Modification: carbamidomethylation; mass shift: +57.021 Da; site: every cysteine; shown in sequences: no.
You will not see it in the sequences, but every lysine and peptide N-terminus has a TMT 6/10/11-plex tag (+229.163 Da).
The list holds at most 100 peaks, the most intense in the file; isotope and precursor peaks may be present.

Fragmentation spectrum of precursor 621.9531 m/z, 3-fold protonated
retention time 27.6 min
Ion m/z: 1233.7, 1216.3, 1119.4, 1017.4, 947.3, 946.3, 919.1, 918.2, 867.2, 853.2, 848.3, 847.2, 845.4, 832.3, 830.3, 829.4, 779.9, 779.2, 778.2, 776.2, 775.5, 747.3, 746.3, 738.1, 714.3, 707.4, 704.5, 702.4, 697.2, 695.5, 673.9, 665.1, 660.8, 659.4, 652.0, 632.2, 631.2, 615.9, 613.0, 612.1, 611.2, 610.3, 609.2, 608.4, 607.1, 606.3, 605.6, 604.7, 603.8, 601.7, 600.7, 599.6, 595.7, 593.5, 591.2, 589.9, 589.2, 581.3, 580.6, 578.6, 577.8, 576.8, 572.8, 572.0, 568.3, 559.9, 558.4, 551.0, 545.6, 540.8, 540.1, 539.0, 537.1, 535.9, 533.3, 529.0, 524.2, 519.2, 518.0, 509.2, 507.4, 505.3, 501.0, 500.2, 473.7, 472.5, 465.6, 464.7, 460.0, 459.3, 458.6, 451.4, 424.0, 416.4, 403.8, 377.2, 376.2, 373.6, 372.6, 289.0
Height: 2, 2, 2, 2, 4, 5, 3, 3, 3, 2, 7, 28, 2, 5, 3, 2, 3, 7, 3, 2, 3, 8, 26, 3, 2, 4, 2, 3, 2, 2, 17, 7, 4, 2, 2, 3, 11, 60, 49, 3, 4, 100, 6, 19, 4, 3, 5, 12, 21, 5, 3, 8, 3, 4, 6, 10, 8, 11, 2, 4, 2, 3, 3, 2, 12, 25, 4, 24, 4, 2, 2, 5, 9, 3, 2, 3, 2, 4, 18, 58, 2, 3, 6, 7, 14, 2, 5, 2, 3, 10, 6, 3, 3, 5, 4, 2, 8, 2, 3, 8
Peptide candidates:
#1 ANMDNGNATDINDNR, probability 99%
Calculated mass: 1862.8380 Da
Precursor mass error: -0.3 ppm
Backbone bonds with an ion: 6 of 14
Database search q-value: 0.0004
Precursor neutral mass: 1862.837 Da
Order not fixed by the main ion series: A1-N7, N12-D13, N14-R15
Identified fragments: 615.9 parent-H2O^3+ | 509.2 b8^2+ | 847.2 y7 | 746.3 y6 | 559.9 b9^2+ | 608.4 b10-H2O^2+ | 518.0 y4 | 673.9 b11^2+ | 473.7 b7^2+ | 631.2 y5 | 289.0 y2 | 848.3 y7 M+1 | 946.3 b7 | 519.2 y4 M+1 | 918.2 y8 | 424.0 y7^2+ | 632.2 y5 M+1 | 1017.4 b8

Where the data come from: The study's record names Homo sapiens and Mus musculus. Experimental condition: material: hippocampus; tmt channels: Ubqln2 knockout and wild type littermates mixed; method: TMT10-plex SPS-MS3, Orbitrap Fusion; fraction: 5. Digestion: trypsin. Fragmentation = CID. Low-resolution MS/MS; allow 0.5 m/z on fragment masses.